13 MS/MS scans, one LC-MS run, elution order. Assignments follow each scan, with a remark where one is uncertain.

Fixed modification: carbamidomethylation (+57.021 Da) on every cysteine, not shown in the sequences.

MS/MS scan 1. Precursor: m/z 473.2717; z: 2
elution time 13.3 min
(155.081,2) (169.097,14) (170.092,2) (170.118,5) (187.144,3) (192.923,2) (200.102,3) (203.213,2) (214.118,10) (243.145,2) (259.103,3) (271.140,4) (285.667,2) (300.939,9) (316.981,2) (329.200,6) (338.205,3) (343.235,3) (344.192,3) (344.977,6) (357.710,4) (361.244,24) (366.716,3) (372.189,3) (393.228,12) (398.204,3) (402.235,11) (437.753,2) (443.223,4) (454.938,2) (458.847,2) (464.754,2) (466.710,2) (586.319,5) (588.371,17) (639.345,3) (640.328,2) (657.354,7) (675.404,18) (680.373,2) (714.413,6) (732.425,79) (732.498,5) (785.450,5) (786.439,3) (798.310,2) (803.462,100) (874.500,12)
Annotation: y2 +K(hib)K 361.244, y4 +NL 588.371, y5 +S 675.404, y5 2+ 338.205, y6 +G 732.425, y6 2+ 366.716, y7 +A 803.462, y7 2+ 402.235, y8 +A 874.500, y8 2+ 437.753, b3 +AAA 214.118, b4 +G 271.140, y2-H2O 343.235, y5-H2O 2+ 329.200, y6-H2O 714.413, y6-H2O 2+ 357.710, y7-H2O 785.450, y7-NH3 786.439, y7-H2O 2+ 393.228, a4 243.145, precursor-NH3 2+ 464.754, int(AAG) 200.102, int(GSN) 259.103, int(GSNL) 372.189
First choice: AAAGSNLK(hib)K [favoured, 75%] or AAAGSNLKK(hib) [outside chance, 15%]
The fragments leave the site open.

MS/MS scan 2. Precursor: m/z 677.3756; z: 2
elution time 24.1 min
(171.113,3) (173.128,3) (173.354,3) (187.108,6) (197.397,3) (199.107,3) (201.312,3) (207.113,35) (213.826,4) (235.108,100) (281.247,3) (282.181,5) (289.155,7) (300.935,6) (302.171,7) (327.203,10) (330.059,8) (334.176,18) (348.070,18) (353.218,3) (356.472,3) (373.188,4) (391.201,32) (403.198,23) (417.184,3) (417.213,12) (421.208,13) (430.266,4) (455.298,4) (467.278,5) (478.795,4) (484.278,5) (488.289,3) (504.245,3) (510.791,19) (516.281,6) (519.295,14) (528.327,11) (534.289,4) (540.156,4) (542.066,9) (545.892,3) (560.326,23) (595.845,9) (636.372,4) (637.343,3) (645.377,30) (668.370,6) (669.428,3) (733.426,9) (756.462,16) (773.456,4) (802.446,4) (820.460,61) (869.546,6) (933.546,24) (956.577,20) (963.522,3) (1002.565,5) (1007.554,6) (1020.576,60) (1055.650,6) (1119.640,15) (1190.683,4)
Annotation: y3 +PM(ox)K 391.201, y4 +K 519.295, y5 +K(hib) 733.426, y6 +S 820.460, y7 +I 933.546, y7 2+ 467.278, y8 +S 1020.576, y8 2+ 510.791, y9 +V 1119.640, y9 2+ 560.326, y10 +A 1190.683, y10 2+ 595.845, b2 +YA 235.108, b3 +V 334.176, b4 +S 421.208, b5 +I 534.289, y3-CH4SO 327.203, y3-H2O 373.188, y4-CH4SO 455.298, y5-CH4SO 669.428, y6-CH4SO 756.462, y6-H2O 802.446, y7-CH4SO 869.546, y8-CH4SO 956.577, y8-H2O 1002.565, y8-CH4SO 2+ 478.795, y9-CH4SO 1055.650, y9-CH4SO 2+ 528.327, b4-H2O 403.198, b5-H2O 516.281, a2 207.113, precursor-CH4SO 2+ 645.377, precursor-H2O 2+ 668.370, int(AV) 171.113, int(VS) 187.108, int(SK(hib)) 302.171, int(SK(hib)K) 430.266
First choice: YAVSISK(hib)KPM(ox)K [probable, 90%]
Modified residues: hydroxyisobutyrylation on K7 and oxidation on M10; Order not fixed by the main ion series: P9-K11

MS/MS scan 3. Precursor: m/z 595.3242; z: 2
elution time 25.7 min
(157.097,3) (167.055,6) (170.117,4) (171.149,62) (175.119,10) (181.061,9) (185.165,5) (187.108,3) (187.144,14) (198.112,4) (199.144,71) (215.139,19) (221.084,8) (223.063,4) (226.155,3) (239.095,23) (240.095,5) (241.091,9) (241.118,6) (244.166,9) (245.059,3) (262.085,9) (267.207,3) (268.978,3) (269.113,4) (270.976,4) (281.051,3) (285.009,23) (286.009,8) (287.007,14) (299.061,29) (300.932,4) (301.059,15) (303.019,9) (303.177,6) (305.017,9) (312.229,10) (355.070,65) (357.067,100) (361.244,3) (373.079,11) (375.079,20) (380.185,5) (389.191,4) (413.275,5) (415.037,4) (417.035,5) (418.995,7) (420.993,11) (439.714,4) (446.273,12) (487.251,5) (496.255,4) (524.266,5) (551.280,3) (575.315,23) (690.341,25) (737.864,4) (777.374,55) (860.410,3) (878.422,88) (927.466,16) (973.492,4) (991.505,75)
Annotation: y1 +R 175.119, y3 +GK(hib) 446.273, y4 +E 575.315, y5 +D 690.341, y6 +S 777.374, y6 2+ 389.191, y7 +T 878.422, y7 2+ 439.714, y8 +I 991.505, y8 2+ 496.255, b2 +VV 199.144, b3 +I 312.229, b4 +T 413.275, y6-H2O 2+ 380.185, y7-H2O 860.410, y8-H2O 973.492, y8-H2O 2+ 487.251, a2 171.149, int(IT-CO) 187.144, int(IT) 215.139
First choice: VVITSDEGK(hib)R [probable, 85%]
Modified residues: hydroxyisobutyrylation on K9; Order not fixed by the main ion series: G8-K9

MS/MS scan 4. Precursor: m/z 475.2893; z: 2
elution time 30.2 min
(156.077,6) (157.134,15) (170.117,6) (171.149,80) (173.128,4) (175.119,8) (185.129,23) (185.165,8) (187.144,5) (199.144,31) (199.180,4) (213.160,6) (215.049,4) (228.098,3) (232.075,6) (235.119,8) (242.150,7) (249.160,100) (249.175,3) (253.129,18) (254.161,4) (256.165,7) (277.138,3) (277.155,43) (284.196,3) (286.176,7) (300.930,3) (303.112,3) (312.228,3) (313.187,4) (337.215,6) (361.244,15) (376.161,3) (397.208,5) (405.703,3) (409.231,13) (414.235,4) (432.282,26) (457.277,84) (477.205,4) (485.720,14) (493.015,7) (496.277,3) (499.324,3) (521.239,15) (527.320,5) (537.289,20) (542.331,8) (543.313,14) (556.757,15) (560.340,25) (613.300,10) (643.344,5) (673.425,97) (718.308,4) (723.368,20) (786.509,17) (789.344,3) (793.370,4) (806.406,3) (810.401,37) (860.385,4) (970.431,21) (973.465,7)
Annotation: y2 +K(hib)K 361.244, y3 +A 432.282, y4 +Q 560.340, y5 +L 673.425, y5 2+ 337.215, y6 +L 786.509, b2 +YL 277.155, y4-H2O 542.331, y4-NH3 543.313, a2 249.160, int(LQA) 313.187, int(QAK(hib)) 414.235, int(LQAK(hib)) 527.320
First choice: YLLQAK(hib)K [favoured, 75%] or YLLQAKK(hib) [outside chance, 15%]
The fragments leave the site open.

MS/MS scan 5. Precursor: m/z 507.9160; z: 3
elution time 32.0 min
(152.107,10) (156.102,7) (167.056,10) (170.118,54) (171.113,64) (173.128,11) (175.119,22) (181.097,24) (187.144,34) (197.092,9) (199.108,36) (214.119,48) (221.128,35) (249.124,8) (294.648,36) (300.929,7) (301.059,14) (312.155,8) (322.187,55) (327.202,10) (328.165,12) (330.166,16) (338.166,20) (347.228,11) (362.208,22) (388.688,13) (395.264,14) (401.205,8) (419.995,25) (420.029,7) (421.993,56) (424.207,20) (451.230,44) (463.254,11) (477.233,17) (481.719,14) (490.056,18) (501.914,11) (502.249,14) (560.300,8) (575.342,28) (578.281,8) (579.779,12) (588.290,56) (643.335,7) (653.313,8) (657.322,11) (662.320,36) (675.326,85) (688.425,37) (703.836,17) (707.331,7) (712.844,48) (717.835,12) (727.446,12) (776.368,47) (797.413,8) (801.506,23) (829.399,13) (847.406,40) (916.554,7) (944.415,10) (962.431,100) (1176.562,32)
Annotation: y1 +R 175.119, y2 +F 322.187, y3 +E 451.230, y4 +H 588.290, y4 2+ 294.648, y6 +TS 776.368, y6 2+ 388.688, y8 +DA 962.431, y8 2+ 481.719, y9 +K(hib) 1176.562, y10 2+ +F 662.320, y11 2+ +T 712.844, b2 +PT 199.108, y8-H2O 944.415, y9-H2O 2+ 579.779, y10-H2O 2+ 653.313, y11-H2O 2+ 703.836, b2-H2O 181.097, b3-H2O 328.165, b5-H2O 657.322, a2 171.113, precursor-H2O 3+ 501.914, int(TF-CO) 221.128, int(TF) 249.124, int(K(hib)D) 330.166, int(FK(hib)) 362.208, int(K(hib)DA) 401.205, int(TFK(hib)) 463.254, int(FK(hib)D) 477.233, int(K(hib)DAT) 502.249, int(TFK(hib)D) 578.281
First choice: PTFK(hib)DATSHEFR [probable, 90%]
Modified residues: hydroxyisobutyrylation on K4; Order not fixed by the main ion series: D5-A6, T7-S8

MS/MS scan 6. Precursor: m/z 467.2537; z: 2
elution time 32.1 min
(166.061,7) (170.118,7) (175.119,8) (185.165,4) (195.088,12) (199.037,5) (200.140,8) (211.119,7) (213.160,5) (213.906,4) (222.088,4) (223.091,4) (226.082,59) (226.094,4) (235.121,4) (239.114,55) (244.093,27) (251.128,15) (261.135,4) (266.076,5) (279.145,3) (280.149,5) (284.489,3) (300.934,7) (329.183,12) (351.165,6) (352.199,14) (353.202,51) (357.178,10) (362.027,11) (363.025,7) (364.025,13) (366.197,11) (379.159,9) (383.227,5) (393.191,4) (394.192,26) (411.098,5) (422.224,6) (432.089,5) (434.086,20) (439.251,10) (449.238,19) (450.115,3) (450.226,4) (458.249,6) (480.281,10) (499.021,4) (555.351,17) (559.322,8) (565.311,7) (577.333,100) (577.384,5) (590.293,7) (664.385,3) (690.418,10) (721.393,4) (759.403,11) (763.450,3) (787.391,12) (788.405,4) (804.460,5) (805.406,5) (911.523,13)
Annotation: y1 +R 175.119, y4 +SK(hib)T 577.333, y5 +I 690.418, b2 +DQ 244.093, b3 +I 357.178, y4-H2O 559.322, b2-H2O 226.082, a3 329.183, precursor-H2O 2+ 458.249
First choice: DQISK(hib)TR [outside chance, 35%]

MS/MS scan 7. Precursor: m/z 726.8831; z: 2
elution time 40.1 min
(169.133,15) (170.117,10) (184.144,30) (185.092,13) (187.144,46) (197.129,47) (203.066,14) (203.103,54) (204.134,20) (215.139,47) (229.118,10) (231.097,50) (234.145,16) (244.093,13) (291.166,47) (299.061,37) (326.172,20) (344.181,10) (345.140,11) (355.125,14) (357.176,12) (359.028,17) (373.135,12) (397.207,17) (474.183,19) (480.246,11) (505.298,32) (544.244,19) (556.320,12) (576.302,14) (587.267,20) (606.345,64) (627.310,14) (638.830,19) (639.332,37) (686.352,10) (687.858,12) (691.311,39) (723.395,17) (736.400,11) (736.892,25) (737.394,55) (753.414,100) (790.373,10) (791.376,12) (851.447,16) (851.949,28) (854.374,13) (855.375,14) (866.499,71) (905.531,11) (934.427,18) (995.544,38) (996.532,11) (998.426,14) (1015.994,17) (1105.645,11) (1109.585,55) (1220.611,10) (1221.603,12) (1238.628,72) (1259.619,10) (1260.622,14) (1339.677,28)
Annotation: y2 +GK 204.134, y3 +S 291.166, y4 +K(hib) 505.298, y5 +T 606.345, y6 +F 753.414, y7 +L 866.499, y8 +E 995.544, y9 +N 1109.585, y10 +E 1238.628, y11 +T 1339.677, b2 +IT 215.139, b3 +E 344.181, b5 +NE 587.267, y10-H2O 1220.611, y10-NH3 1221.603, b2-H2O 197.129, b3-H2O 326.172, a2 187.144, int(TE-CO) 203.103, int(TE) 231.097, int(EN) 244.093, int(TEN) 345.140, int(ENE-H2O) 355.125, int(NEL) 357.176, int(ENE) 373.135, int(TENE) 474.183
First choice: ITENELFTK(hib)SGK [probable, 90%]
Modified residues: hydroxyisobutyrylation on K9; Order not fixed by the main ion series: G11-K12

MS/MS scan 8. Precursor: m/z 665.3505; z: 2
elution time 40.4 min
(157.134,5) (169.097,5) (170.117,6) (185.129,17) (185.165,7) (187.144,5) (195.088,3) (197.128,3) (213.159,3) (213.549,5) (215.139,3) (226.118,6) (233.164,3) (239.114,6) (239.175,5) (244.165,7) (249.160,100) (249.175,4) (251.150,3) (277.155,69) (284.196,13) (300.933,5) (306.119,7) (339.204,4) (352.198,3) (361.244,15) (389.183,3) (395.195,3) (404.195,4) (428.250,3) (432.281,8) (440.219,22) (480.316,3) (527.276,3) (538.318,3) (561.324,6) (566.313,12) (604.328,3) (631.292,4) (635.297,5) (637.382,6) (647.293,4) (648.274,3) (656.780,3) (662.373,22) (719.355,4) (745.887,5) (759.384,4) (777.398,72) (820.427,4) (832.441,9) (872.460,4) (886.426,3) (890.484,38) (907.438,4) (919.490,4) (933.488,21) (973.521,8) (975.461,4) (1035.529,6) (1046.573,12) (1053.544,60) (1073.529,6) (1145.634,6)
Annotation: y2 +KK(hib) 361.244, y3 +A 432.281, y4 +E 561.324, y5 +T 662.373, y6 +D 777.398, y7 +L 890.484, y8 +Y 1053.544, y8 2+ 527.276, b2 +YL 277.155, b3 +Y 440.219, y1-H2O 215.139, y6-H2O 759.384, y8-H2O 1035.529, a2 249.160
First choice: YLYLDTEAKK(hib) [uncertain, 50%] or YLYLDTEAK(hib)K [outside chance, 35%]
The fragments leave the site open.

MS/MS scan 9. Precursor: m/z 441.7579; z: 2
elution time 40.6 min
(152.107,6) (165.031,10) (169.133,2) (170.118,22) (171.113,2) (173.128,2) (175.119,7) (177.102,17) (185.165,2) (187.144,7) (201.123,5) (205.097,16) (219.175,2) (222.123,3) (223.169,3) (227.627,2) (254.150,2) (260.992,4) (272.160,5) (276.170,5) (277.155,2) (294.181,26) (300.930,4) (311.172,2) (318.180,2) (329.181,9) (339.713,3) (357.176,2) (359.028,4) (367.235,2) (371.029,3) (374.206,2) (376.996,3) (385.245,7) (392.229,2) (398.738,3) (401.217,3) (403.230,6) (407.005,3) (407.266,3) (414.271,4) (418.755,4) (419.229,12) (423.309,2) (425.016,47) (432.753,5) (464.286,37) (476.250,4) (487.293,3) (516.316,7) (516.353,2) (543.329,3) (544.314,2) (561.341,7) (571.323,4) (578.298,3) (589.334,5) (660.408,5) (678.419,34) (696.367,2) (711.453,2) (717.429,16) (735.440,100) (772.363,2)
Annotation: y2 +FK 294.181, y3 +L 407.266, y4 +G 464.286, y5 +K(hib) 678.419, y5 2+ 339.713, y6 +G 735.440, b2 +FG 205.097, b3 +K(hib) 419.229, b4 +G 476.250, b5 +L 589.334, y2-H2O 276.170, y2-NH3 277.155, b3-H2O 401.217, b5-H2O 571.323, a2 177.102, a5 561.341, precursor-H2O 2+ 432.753, int(GL) 171.113, int(GK(hib)) 272.160, int(GLF) 318.180, int(GK(hib)G) 329.181, int(K(hib)GL) 385.245
First choice: FGK(hib)GLFK [probable, 90%]
Modified residues: hydroxyisobutyrylation on K3; Order not fixed by the main ion series: F6-K7

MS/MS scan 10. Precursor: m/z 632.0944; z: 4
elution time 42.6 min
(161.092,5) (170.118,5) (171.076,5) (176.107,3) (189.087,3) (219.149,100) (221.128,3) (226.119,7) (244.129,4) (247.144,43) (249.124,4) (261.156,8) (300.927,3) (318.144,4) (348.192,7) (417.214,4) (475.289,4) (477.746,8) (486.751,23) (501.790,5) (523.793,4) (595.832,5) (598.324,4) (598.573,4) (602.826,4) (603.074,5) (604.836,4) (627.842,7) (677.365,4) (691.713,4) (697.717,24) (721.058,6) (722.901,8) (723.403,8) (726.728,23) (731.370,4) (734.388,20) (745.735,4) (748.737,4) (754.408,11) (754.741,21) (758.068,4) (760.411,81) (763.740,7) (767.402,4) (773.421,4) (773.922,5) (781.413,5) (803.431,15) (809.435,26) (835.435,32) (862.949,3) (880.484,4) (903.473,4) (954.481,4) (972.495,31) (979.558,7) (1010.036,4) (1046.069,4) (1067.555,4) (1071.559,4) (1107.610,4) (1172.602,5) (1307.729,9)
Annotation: y2 +NK 261.156, y3 +K(hib) 475.289, y5 +MA 677.365, y6 +G 734.388, y7 +T 835.435, y8 +H 972.495, y8 2+ 486.751, y9 +V 1071.559, y10 +T 1172.602, y15 2+ 862.949, y18 2+ +PIR 1046.069, y18 3+ 697.717, y19 3+ +S 726.728, y20 3+ +T 760.411, y21 3+ +F 809.435, b2 +VF 247.144, b3 +T 348.192, y2-NH3 244.129, y8-H2O 954.481, y8-H2O 2+ 477.746, b4-H2O 417.214, b11-NH3 2+ 604.836, a2 219.149, precursor-NH3 4+ 627.842, int(TS-CO) 161.092, int(TS-H2O) 171.076, int(TS) 189.087, int(FT-CO) 221.128, int(FT) 249.124
First choice: VFTSPIRPDIVQTVHTGMAK(hib)NK [probable, 90%]
Modified residues: hydroxyisobutyrylation on K20; Order not fixed by the main ion series: P5-R7, P8-Q12, M18-A19, N21-K22

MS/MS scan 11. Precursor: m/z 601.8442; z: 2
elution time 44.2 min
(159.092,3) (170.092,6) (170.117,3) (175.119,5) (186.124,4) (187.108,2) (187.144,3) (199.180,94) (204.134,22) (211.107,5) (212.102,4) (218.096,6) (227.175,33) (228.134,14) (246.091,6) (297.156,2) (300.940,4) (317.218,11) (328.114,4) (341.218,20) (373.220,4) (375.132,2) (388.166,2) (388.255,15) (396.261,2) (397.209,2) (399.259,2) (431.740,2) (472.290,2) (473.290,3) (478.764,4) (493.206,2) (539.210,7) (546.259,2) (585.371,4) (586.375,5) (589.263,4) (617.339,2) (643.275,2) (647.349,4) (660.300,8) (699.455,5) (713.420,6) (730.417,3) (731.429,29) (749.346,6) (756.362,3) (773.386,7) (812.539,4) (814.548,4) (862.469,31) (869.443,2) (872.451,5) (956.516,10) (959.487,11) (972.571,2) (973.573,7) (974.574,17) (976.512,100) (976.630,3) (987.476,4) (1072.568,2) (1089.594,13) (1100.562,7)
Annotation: y2 +GK 204.134, y3 +L 317.218, y4 +A 388.255, y6 +EK(hib) 731.429, y7 +M 862.469, y7 2+ 431.740, y8 +N 976.512, y9 +L 1089.594, b2 +LL 227.175, b3 +N 341.218, y2-H2O 186.124, y2-NH3 187.108, y6-H2O 713.420, y8-NH3 959.487, y9-NH3 1072.568, b7-NH3 869.443, a2 199.180, int(NM-CO) 218.096, int(LN) 228.134, int(NM) 246.091, int(NME) 375.132, int(K(hib)AL) 399.259, int(MEK(hib)A) 546.259, int(NMEK(hib)) 589.263
First choice: LLNMEK(hib)ALGK [probable, 90%]
Modified residues: hydroxyisobutyrylation on K6; Order not fixed by the main ion series: E5-K6, G9-K10

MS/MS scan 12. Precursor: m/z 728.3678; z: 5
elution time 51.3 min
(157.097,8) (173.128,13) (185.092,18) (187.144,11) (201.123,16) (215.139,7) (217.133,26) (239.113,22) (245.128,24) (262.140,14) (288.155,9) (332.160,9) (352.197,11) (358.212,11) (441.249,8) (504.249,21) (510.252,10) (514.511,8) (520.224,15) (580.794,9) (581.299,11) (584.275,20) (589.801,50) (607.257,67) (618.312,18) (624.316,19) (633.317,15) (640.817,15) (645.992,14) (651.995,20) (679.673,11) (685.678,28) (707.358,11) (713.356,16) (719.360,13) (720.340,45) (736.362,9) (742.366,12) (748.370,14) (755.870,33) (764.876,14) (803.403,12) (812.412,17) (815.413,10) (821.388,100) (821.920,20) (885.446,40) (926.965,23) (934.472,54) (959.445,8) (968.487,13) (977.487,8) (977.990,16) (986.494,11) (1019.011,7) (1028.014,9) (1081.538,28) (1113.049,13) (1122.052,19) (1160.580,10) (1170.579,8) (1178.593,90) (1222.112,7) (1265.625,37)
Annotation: none
First choice: none found

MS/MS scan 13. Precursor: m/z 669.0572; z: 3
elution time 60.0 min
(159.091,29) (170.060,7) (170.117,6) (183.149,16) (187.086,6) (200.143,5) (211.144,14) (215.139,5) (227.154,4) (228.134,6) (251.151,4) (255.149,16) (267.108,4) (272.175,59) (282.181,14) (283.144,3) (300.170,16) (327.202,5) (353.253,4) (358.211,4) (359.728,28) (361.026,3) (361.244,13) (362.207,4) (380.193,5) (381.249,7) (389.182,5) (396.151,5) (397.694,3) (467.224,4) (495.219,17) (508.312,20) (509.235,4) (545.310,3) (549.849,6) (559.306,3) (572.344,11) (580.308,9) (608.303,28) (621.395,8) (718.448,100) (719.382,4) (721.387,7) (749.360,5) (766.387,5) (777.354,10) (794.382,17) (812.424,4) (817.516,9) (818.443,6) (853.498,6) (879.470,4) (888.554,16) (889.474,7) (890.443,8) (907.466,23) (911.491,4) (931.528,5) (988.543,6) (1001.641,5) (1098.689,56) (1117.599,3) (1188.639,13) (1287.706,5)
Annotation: y2 +K(hib)K 361.244, y3 +F 508.312, y4 +L 621.395, y5 +P 718.448, y5 2+ 359.728, y6 +V 817.516, y7 +A 888.554, y8 +L 1001.641, y9 +P 1098.689, y9 2+ 549.849, y14 2+ 853.498, b2 +WI 300.170, b6 794.382, b6 2+ 397.694, b7 +I 907.466, b9 +PL 1117.599, b9 2+ 559.306, b10 +A 1188.639, b11 +V 1287.706, a2 272.175, a6 766.387, a7 879.470, int(IP-CO) 183.149, int(IP) 211.144, int(HI) 251.151, int(EH) 267.108, int(PLA) 282.181, int(PLF) 358.211, int(FK(hib)) 362.207, int(EHI) 380.193, int(PLAV) 381.249, int(EEH) 396.151, int(VEEH) 495.219, int(EEHI) 509.235, int(PLFK(hib)) 572.344, imm. W 159.091
First choice: WIVEEHIPLAVPLFK(hib)K [probable, 90%]
Modified residues: hydroxyisobutyrylation on K15; Order not fixed by the main ion series: W1-I2, V3-H6, K15-K16

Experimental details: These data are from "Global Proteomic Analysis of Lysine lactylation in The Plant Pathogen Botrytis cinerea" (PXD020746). Proteome-wide survey of lysine lactylation in the necrotrophic plant pathogen Botrytis cinerea. Mycelial proteins from a pooled set of cultures were digested, lactylated peptides were enriched with a pan anti-lactyllysine antibody and identified by LC-MS/MS; there is no comparison between conditions. Experimental condition: organism: Botrytis cinerea; strain: B05.10; material: mycelium; genotype: wild type; medium: YEPD; extract: anti-lactyllysine enriched tryptic peptides. Digest: trypsin. Acquisition: HCD on Q Exactive HF.